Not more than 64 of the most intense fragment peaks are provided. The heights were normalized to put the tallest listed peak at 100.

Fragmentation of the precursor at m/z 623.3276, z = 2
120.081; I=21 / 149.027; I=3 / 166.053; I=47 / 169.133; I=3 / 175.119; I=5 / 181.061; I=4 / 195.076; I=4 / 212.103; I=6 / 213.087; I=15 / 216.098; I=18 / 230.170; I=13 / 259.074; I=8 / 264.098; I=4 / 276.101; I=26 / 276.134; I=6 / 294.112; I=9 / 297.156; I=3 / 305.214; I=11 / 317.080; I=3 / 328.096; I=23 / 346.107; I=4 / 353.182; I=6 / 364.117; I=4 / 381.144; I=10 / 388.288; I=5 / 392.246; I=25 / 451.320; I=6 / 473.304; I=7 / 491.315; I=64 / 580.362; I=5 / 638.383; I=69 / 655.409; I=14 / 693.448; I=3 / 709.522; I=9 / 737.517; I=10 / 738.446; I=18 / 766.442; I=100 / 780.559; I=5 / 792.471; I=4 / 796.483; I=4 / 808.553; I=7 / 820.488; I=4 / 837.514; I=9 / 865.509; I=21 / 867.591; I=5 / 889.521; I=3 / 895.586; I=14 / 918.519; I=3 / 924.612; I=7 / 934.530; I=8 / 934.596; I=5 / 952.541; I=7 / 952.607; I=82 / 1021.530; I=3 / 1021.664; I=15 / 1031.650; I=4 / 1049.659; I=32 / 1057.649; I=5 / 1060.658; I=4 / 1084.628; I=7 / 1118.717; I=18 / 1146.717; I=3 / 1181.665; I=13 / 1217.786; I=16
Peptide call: [TMTpro]-SVFQVSQM[Oxidation] (99%)
Elemental formula: C48[13C]7H89N11[15N]2O17S | Monoisotopic mass: 1244.6396 Da | Precursor error: +0.9 ppm | Intensity explained: 53% | Bonds covered: 7 of 7 | Protein: Carbonyl reductase [NADPH] 2 (Cbr2, P08074) | Position in protein: 110-117 | Peptide ends: one end was not made by the enzyme | Order not shown by the fragments: none
What each peak is: 120.08 Imm-F, 166.05 y1, 216.10 internal-SQ, 276.10 y2-H2O, 276.13 internal-FQ, 294.11 y2, 305.21 cleaved tag, 364.12 y3-NH3, 381.14 y3, 392.25 b1, 473.30 b2-H2O, 491.32 b2, 638.38 b3, 738.45 a4, 766.44 b4, 837.51 a5, 865.51 b5, 934.53 b6-H2O, 952.54 b6

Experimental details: The specimen is from Mus musculus. Recorded for this sample: strain: C57BL/6J; genotype: wild type; mixed in run: ages 6, 15, 24 and 30 months. enzyme=trypsin. Spectrometer: Orbitrap Fusion Lumos.